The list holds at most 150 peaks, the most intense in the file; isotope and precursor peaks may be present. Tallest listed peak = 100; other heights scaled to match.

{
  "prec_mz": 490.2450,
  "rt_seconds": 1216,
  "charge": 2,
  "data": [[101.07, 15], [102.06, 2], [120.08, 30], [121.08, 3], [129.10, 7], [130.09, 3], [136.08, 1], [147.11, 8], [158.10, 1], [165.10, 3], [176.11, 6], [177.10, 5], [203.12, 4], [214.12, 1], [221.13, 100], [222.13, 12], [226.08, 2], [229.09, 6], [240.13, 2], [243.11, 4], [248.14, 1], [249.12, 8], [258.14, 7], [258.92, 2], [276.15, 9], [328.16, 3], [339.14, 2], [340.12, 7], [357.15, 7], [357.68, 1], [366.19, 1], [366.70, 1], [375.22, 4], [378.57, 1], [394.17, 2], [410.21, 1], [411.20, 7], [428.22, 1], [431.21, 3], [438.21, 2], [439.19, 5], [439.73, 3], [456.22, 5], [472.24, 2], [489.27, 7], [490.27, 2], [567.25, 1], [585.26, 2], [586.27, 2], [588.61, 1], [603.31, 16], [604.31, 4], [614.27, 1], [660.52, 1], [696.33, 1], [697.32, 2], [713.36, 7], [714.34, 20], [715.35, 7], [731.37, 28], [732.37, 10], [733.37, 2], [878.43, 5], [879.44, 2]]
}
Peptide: TFQNNVEK (0.99)
PTMs: none
Monoisotopic mass: 978.4771 Da
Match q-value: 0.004
Protein: Eukaryotic translation initiation factor 3 subunit C (PF3D7_1206200, Q8I5Y3)
Organism: Plasmodium falciparum
Neutral mass: 978.475 Da
Residues whose order the peaks leave open: none
Peak annotations: 101.07 (Q immonium), 102.06 (E immonium), 120.08 (F immonium), 121.08 (F immonium 13C), 129.10 (y1-H2O+), 130.09 (y1-NH3+), 147.11 (y1+), 221.13 (a2+), 222.13 (a2+ 13C), 229.09 (int NN), 243.11 (int QN), 249.12 (b2+), 258.14 (y2-H2O+), 276.15 (y2+), 328.16 (int NNV), 357.15 (int QNN), 357.68 (y6-NH3++), 366.19 (y6++), 375.22 (y3+), 431.21 (y7-NH3++), 456.22 (int QNNV), 472.24 (y4-NH3+), 603.31 (y5+), 604.31 (y5+ 13C), 713.36 (y6-H2O+), 714.34 (y6-NH3+), 715.35 (y6-NH3+ 13C), 731.37 (y6+), 732.37 (y6+ 13C), 733.37 (y6+ 13C2), 878.43 (y7+), 879.44 (y7+ 13C)

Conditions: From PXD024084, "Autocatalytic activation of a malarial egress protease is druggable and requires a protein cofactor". The sample was sourced from Plasmodium falciparum 3D7. Sample details: material: schizonts (in human erythrocytes); extract: anti-HA immunoprecipitate, SDS-PAGE gel band; fraction: gel band C. Proteins were proteolysed with trypsin. For these measurements the instrument was Orbitrap Fusion Lumos and fragmentation was done by HCD.